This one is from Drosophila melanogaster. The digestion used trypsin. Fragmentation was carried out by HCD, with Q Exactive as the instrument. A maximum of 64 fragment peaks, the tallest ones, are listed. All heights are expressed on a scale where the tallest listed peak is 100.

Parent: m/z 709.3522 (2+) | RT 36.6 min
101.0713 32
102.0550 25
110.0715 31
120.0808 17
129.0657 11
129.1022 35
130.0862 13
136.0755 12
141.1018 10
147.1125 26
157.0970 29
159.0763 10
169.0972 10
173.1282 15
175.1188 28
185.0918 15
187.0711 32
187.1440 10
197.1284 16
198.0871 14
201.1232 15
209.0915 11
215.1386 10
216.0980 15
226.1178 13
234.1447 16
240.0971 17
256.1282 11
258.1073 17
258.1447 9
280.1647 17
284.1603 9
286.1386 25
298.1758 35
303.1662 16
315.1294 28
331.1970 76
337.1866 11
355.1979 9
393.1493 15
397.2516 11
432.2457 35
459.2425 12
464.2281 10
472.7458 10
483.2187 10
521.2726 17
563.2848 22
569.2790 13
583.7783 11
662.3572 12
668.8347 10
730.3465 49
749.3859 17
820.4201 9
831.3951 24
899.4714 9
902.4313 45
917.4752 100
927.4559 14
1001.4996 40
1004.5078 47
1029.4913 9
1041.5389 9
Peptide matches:
1) VGEQSPASVMTPSK 0.99
Mods: none
Calculated monoisotopic mass: 1416.6919 Da
Bond coverage: 12 of 13
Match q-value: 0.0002
Protein match: FACT complex subunit spt16 (dre4, Q8IRG6)
Location: 410-423
Protein's organism: Drosophila melanogaster
Measured neutral mass: 1416.690 Da
Specificity: one end was not made by the enzyme
Labelled peaks: immonium Q = 101.0713 | immonium E = 102.0550 | a2 = 129.1022 | y1-NH3 = 130.0862 | y1 = 147.1125 | b2 = 157.0970 | y2 = 234.1447 | internal-SPA = 256.1282 | a3 = 258.1447 | b3 = 286.1386 | internal-GEQ = 315.1294 | y3 = 331.1970 | internal-PASV = 355.1979 | y4 = 432.2457 | y9++ = 459.2425 | b5-H2O = 483.2187 | y5 = 563.2848 | y6 = 662.3572 | y7 = 749.3859 | y8 = 820.4201 | y9-H2O = 899.4714 | y9 = 917.4752 | y10 = 1004.5078